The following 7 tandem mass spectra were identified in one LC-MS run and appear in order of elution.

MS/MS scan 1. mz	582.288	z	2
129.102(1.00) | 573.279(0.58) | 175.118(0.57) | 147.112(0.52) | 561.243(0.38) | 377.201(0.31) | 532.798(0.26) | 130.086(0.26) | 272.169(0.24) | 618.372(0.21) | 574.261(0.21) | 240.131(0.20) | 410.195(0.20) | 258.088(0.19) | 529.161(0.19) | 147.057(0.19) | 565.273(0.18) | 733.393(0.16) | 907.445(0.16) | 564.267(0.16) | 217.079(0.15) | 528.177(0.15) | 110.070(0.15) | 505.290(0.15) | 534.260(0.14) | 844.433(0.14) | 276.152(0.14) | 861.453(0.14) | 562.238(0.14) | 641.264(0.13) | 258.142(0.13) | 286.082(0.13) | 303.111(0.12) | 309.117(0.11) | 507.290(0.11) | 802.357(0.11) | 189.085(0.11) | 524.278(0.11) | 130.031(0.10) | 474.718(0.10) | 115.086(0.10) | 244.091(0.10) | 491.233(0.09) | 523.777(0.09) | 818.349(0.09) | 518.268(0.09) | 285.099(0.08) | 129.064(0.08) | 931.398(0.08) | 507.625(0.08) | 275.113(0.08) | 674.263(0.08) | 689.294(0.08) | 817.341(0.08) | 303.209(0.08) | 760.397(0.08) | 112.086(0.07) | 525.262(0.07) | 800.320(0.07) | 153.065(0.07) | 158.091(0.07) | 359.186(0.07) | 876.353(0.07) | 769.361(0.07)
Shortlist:
- QC[+71.0371]QDLKTEK (confidence 90%)
Protein: Nuclear mitotic apparatus protein 1 (NUMA1, Q14980)
Protein positions: 298-306
Precursor neutral mass: 1162.561 Da
Annotated peaks: 129.102 is y1-H2O+ | 573.279 is precursor-H2O++ | 147.112 is y1+ | 377.201 is y3+ | 130.086 is y1-NH3+ | 618.372 is y5+ | 529.161 is b4-NH3+ | 733.393 is y6+ | 528.177 is b4-H2O+ | 505.290 is y4+ | 844.433 is y7-NH3+ | 276.152 is y2+ | 861.453 is y7+ | 641.264 is b5-H2O+ | 258.142 is y2-H2O+ | 286.082 is b2-NH3+ | 303.111 is b2+ | 518.268 is y8++ | 285.099 is b2-H2O+ | 275.113 is a2+ | 359.186 is y3-H2O+ | 769.361 is b6-H2O+

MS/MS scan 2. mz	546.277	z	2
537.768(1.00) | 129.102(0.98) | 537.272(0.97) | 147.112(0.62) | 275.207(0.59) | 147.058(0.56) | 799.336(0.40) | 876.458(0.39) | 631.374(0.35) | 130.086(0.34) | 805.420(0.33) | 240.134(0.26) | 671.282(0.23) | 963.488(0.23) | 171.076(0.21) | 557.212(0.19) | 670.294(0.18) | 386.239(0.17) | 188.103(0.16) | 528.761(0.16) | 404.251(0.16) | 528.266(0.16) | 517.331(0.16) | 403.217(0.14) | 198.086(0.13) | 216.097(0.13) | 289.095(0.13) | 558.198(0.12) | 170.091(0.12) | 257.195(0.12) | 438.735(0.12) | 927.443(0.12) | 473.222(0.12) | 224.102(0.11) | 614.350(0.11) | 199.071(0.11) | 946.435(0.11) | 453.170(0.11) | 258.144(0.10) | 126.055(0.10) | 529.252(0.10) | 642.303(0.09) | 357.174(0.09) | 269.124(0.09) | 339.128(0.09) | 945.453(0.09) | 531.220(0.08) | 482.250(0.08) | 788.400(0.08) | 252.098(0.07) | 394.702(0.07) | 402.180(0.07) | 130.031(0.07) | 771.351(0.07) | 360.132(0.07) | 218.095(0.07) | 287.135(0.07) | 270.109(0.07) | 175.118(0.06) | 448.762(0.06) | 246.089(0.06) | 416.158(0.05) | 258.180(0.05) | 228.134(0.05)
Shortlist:
- QSAC[+71.0371]NLEKK (confidence 90%)
Protein: Myosin-9 (MYH9, P35579)
Protein positions: 1434-1442
Precursor neutral mass: 1090.539 Da
Annotated peaks: 537.768 is precursor-NH3++ | 129.102 is y1-H2O+ | 537.272 is precursor-H2O++ | 147.112 is y1+ | 275.207 is y2+ | 799.336 is b7-H2O+ | 876.458 is y7+ | 631.374 is y5+ | 130.086 is y1-NH3+ | 805.420 is y6+ | 240.134 is internal EK-H2O | 671.282 is b6-NH3+ | 963.488 is y8+ | 557.212 is b5-H2O+ | 670.294 is b6-H2O+ | 386.239 is y3-H2O+ | 188.103 is a2+ | 404.251 is y3+ | 517.331 is y4+ | 403.217 is y6++ | 198.086 is b2-H2O+ | 216.097 is b2+ | 289.095 is internal C[+71.0371]N | 558.198 is b5-NH3+ | 257.195 is y2-H2O+ | 438.735 is y7++ | 927.443 is b8-H2O+ | 473.222 is b8++ | 614.350 is y5-NH3+ | 199.071 is b2-NH3+ | 258.144 is internal EK | 357.174 is internal NLE | 269.124 is b3-H2O+ | 945.453 is b8+ | 531.220 is internal C[+71.0371]NLE | 482.250 is y8++ | 788.400 is y6-NH3+ | 394.702 is y6-NH3++ | 402.180 is internal C[+71.0371]NL | 360.132 is internal AC[+71.0371]N | 218.095 is internal AC[+71.0371]-CO | 287.135 is b3+ | 270.109 is b3-NH3+ | 246.089 is internal AC[+71.0371] | 258.180 is y2-NH3+ | 228.134 is internal NL

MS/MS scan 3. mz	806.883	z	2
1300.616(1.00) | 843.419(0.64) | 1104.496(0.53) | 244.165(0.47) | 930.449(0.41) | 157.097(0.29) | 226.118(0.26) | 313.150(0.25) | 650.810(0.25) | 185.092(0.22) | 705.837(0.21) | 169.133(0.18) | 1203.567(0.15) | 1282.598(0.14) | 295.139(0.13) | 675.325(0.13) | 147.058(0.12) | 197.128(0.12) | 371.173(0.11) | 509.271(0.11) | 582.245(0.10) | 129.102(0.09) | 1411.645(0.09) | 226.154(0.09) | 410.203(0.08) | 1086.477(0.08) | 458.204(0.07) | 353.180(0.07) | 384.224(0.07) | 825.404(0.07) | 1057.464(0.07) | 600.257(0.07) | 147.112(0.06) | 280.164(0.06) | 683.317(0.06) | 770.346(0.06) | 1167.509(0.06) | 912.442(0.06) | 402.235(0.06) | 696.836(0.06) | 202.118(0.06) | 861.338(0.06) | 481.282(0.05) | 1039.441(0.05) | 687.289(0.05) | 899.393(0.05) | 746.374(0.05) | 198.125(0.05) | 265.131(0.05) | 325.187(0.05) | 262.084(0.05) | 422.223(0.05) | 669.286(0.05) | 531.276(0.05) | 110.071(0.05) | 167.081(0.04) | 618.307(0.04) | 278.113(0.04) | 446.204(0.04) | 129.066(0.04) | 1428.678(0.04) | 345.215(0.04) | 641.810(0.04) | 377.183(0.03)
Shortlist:
- SPQPVC[+71.0371]SPAGSEGTPK (confidence 90%)
Protein: Nipped-B-like protein (NIPBL, Q6KC79)
Protein positions: 274-289
Precursor neutral mass: 1611.751 Da
Annotated peaks: 1300.616 is y13+ | 843.419 is y9+ | 1104.496 is y11+ | 244.165 is y2+ | 930.449 is y10+ | 157.097 is a2+ | 226.118 is internal PQ | 313.150 is b3+ | 650.810 is y13++ | 185.092 is b2+ | 705.837 is y14-H2O++ | 169.133 is internal PV-CO | 1203.567 is y12+ | 1282.598 is y13-H2O+ | 295.139 is b3-H2O+ | 675.325 is y7+ | 197.128 is internal PV | 371.173 is internal PVC[+71.0371] | 509.271 is b5+ | 129.102 is y1-H2O+ | 1411.645 is y14-NH3+ | 226.154 is y2-H2O+ | 410.203 is b4+ | 1086.477 is y11-H2O+ | 458.204 is internal PVC[+71.0371]S | 384.224 is y4-H2O+ | 825.404 is y9-H2O+ | 147.112 is y1+ | 683.317 is b6+ | 770.346 is b7+ | 912.442 is y10-H2O+ | 402.235 is y4+ | 198.125 is internal PQ-CO | 325.187 is internal QPV | 262.084 is internal C[+71.0371]S | 531.276 is y5+ | 167.081 is b2-H2O+ | 618.307 is y6+ | 129.066 is internal AG | 1428.678 is y14+ | 345.215 is y3+ | 641.810 is y13-H2O++

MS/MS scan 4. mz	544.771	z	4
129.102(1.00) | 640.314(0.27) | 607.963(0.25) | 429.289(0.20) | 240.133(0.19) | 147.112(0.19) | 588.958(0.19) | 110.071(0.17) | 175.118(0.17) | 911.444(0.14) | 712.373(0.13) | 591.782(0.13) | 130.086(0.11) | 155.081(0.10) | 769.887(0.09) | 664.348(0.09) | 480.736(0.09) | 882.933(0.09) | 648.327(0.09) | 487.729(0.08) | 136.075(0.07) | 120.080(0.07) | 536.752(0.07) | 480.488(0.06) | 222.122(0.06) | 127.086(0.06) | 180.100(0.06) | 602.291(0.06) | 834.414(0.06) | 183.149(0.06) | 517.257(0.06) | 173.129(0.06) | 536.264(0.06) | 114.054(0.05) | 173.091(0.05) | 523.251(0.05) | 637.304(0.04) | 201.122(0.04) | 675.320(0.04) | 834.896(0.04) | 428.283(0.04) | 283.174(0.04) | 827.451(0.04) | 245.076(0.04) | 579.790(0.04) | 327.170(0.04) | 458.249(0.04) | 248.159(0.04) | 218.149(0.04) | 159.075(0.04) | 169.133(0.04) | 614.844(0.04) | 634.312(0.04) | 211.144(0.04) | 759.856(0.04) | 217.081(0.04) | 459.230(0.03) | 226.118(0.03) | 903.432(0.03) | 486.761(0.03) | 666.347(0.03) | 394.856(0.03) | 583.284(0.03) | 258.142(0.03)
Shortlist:
- EKPGPEDKLHEQC[+71.0371]RPWR (confidence 90%)
Protein: Folate receptor alpha (FOLR1, P15328)
Protein positions: 45-61
Precursor neutral mass: 2175.055 Da
Annotated peaks: 640.314 is y15+++ | 607.963 is y14+++ | 240.133 is b2-H2O+ | 588.958 is y13+++ | 110.071 is Imm-H | 175.118 is y1+ | 911.444 is y14++ | 712.373 is y10++ | 591.782 is y8++ | 769.887 is y11++ | 480.736 is y15++++ isotope | 882.933 is y13++ | 648.327 is y9++ | 480.488 is y15++++ | 834.414 is y12++ | 523.251 is y7++ | 283.174 is internal KPG | 458.249 is y3+ | 394.856 is y8+++ | 258.142 is b2+

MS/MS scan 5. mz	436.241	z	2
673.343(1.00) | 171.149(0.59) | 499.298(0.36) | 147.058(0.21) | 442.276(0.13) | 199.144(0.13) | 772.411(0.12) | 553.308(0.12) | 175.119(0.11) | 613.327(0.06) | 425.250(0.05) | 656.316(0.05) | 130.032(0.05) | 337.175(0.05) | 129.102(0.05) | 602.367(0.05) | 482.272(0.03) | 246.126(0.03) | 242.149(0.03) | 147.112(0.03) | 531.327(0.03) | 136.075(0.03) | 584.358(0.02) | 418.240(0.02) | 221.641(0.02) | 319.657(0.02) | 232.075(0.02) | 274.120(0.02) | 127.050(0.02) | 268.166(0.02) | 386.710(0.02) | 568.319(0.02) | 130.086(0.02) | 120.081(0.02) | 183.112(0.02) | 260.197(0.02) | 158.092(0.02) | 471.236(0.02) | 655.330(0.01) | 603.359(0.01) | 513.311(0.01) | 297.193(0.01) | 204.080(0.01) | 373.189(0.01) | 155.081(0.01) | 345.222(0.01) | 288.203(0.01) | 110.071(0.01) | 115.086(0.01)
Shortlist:
- VVC[+71.0371]GPGLR (confidence 90%)
Protein: Exosome complex component RRP40 (EXOSC3, Q9NQT5)
Protein positions: 65-72
Precursor neutral mass: 870.467 Da
Annotated peaks: 673.343 is y6+ | 171.149 is a2+ | 499.298 is y5+ | 442.276 is y4+ | 199.144 is b2+ | 772.411 is y7+ | 175.119 is y1+ | 425.250 is y4-NH3+ | 656.316 is y6-NH3+ | 337.175 is y6++ | 482.272 is y5-NH3+ | 246.126 is internal VC[+71.0371]-CO | 221.641 is y4++ | 232.075 is internal C[+71.0371]G | 274.120 is internal VC[+71.0371] | 268.166 is internal PGL | 386.710 is y7++ | 158.092 is y1-NH3+ | 204.080 is internal C[+71.0371]G-CO | 373.189 is b3+ | 155.081 is internal GP | 345.222 is y3+ | 288.203 is y2+

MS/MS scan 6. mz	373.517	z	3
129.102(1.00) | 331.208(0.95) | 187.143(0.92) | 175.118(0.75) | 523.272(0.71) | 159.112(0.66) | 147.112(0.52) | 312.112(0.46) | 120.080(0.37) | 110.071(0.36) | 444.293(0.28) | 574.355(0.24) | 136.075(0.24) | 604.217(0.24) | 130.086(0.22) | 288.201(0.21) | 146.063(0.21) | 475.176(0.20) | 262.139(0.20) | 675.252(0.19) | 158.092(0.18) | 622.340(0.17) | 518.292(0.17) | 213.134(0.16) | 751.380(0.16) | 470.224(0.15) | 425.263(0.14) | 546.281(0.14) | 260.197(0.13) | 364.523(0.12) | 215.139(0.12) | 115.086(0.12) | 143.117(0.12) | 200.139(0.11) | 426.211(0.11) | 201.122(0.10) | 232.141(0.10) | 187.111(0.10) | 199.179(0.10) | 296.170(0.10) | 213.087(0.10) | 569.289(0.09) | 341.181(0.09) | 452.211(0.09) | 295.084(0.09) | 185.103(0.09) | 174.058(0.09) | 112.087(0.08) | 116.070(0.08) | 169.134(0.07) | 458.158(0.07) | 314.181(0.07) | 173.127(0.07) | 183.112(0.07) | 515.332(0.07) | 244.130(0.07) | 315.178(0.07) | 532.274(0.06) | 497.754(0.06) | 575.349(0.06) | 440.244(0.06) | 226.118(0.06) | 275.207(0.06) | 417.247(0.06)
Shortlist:
- C[+71.0371]HYEALGVR (confidence 90%)
Protein: DnaJ homolog subfamily C member 21 (DNAJC21, Q5F1R6)
Protein positions: 3-11
Precursor neutral mass: 1117.529 Da
Annotated peaks: 331.208 is y3+ | 175.118 is y1+ | 312.112 is b2+ | 110.071 is Imm-H | 444.293 is y4+ | 136.075 is Imm-Y | 604.217 is b4+ | 475.176 is b3+ | 675.252 is b5+ | 158.092 is y1-NH3+ | 112.087 is Imm-R-NH3 | 314.181 is y3-NH3+ | 515.332 is y5+

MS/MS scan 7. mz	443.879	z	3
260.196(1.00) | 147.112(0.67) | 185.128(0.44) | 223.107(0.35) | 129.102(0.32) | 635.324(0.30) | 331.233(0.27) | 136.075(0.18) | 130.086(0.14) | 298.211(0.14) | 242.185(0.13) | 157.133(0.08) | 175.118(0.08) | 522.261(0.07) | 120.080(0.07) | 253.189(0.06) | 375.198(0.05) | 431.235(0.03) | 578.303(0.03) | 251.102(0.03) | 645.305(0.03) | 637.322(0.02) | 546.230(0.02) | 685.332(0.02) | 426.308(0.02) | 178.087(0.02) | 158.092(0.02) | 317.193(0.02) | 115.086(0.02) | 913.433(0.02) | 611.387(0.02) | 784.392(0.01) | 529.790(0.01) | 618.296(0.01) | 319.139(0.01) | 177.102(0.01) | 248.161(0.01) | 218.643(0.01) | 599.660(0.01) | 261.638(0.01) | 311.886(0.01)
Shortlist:
- C[+71.0371]NKEVYFAER (confidence 90%)
Protein: Cysteine-rich protein 1 (CRIP1, P50238)
Protein positions: 7-16
Precursor neutral mass: 1328.615 Da
Annotated peaks: 136.075 is Imm-Y | 175.118 is y1+ | 522.261 is y4+ | 120.080 is Imm-F | 375.198 is y3+ | 578.303 is y9++ | 645.305 is b5+ | 546.230 is b4+ | 685.332 is y5+ | 158.092 is y1-NH3+ | 913.433 is y7+ | 784.392 is y6+ | 261.638 is y4++

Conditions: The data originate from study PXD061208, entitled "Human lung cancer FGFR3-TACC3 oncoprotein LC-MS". Species: Homo sapiens. RIPA lysis, anti-FLAG M2 bead immunoprecipitation, FASP trypsin digestion; nanoLC (C18, 60 min gradient) on Orbitrap Exploris 480 with FAIMS (-40/-60 V), DDA HCD, label-free. Experimental condition: strain: A549; material: cell lysate immunoprecipitate; genotype: FGFR3 overexpression; extract: anti-FLAG immunoprecipitation. The enzyme used for digestion was trypsin. Fragmentation was carried out by HCD, with Orbitrap Exploris 480 as the instrument.